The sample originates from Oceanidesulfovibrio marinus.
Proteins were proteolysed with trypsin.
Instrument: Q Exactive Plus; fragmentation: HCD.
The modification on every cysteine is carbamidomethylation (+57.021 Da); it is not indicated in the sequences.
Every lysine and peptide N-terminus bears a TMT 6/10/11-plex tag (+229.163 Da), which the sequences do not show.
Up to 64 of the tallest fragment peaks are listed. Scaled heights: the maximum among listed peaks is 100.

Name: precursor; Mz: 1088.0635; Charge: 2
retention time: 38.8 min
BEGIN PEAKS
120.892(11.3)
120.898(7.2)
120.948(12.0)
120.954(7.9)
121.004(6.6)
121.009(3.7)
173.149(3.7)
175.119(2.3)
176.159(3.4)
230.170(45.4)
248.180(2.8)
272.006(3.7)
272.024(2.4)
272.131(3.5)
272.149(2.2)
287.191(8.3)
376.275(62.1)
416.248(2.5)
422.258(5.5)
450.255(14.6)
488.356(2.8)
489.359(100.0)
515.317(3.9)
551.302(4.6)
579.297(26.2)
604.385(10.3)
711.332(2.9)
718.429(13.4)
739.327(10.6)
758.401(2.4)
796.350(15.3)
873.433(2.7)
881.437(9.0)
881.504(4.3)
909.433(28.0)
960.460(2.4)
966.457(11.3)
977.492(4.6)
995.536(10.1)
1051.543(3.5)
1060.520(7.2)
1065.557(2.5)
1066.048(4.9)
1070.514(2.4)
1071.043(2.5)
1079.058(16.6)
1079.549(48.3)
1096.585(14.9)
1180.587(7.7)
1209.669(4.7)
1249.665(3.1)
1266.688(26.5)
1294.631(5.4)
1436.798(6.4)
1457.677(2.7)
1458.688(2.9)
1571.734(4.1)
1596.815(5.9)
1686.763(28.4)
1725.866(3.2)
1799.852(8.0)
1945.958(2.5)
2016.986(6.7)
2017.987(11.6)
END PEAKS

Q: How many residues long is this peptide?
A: Peptide length = 15 residues.

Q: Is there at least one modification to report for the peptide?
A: Nope.

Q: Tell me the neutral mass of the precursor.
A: The m/z less the proton mass (1.00728), all multiplied by 2, is 2174.112 Da.

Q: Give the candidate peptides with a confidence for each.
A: GYECGIGLTNYNDIK 99%

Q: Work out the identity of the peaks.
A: y1 +K 376.275 | y2 +I 489.359 | y3 +D 604.385 | y4 +N 718.429 | y6 +NY 995.536 | y7 +T 1096.585 | y8 +L 1209.669 | y9 +G 1266.688 | y11 +GI 1436.798 | y12 +C 1596.815 | y13 +E 1725.866 | b1 +G 287.191 | b2 +Y 450.255 | b3 +E 579.297 | b4 +C 739.327 | b5 +G 796.350 | b6 +I 909.433 | b7 +G 966.457 | b9 +LT 1180.587 | b10 +N 1294.631 | b12 +YN 1571.734 | b13 +D 1686.763 | b14 +I 1799.852 | y9-NH3 1249.665 | a2 422.258 | a3 551.302 | a4 711.332 | a6 881.437 | parent-H2O 2+ 1079.058 | whole tag 230.170